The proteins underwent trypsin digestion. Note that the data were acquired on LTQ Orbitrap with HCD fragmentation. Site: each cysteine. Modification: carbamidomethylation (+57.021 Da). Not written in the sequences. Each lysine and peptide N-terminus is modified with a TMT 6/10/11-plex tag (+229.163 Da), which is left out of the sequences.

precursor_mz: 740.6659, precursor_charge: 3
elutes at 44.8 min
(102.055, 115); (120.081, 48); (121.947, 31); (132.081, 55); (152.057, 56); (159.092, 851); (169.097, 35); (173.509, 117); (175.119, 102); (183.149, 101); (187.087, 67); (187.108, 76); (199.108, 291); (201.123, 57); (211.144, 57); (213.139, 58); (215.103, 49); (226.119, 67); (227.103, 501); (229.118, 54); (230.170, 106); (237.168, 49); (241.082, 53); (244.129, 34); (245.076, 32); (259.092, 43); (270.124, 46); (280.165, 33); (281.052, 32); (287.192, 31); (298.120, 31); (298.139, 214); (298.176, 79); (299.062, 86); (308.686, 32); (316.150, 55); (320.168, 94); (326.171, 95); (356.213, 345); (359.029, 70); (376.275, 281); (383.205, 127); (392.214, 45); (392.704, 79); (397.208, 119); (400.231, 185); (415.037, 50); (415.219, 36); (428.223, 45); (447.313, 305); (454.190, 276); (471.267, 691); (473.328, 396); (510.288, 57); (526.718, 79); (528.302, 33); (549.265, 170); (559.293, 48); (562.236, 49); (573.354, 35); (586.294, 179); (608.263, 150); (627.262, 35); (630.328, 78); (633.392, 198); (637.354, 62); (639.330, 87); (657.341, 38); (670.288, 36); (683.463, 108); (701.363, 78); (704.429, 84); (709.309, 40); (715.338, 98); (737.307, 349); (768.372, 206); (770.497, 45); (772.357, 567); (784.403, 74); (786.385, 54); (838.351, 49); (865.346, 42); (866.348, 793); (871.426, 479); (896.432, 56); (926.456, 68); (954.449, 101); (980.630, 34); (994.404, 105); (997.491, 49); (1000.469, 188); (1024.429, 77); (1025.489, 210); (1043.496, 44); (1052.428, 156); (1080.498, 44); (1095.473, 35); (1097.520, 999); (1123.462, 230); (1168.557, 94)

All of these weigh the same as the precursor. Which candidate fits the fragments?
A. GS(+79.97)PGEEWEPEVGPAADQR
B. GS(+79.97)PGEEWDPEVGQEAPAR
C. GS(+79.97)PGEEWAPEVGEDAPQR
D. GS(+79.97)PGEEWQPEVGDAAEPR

C. Matches among the b and y ions: 9 for A, 8 for B, 18 for C and 9 for D.

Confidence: very strong
Explained peaks: 1097.520 -> y10, 159.092 -> immonium W, 866.348 -> b6, 471.267 -> y4, 772.357 -> y7, 227.103 -> PE internal, 871.426 -> y8, 737.307 -> b5, 356.213 -> b2-98, 199.108 -> PE-28 internal, 454.190 -> b2, 1123.462 -> b8, 298.139 -> APE internal, 1025.489 -> b8-98, 768.372 -> b6-98, 1000.469 -> y9, 400.231 -> y3, 586.294 -> y5, 549.265 -> y10^2+, 1052.428 -> b7, 608.263 -> b4, 383.205 -> y3-17, 397.208 -> APEV internal, 102.055 -> immonium E, 230.170 -> cleaved tag, 175.119 -> y1, 954.449 -> b7-98, 715.338 -> y6, 326.171 -> PEV internal, 1168.557 -> y11, 639.330 -> b5-98, 1024.429 -> a7, 226.119 -> PQ internal, 201.123 -> EV-28 internal, 510.288 -> b4-98, 229.118 -> EV internal, 241.082 -> EE-18 internal, 838.351 -> a6, 1080.498 -> y10-17, 259.092 -> EE internal, 709.309 -> a5, 169.097 -> AP internal, 1095.473 -> a8, 627.262 -> PEVGED internal, 245.076 -> ED internal, 287.192 -> b1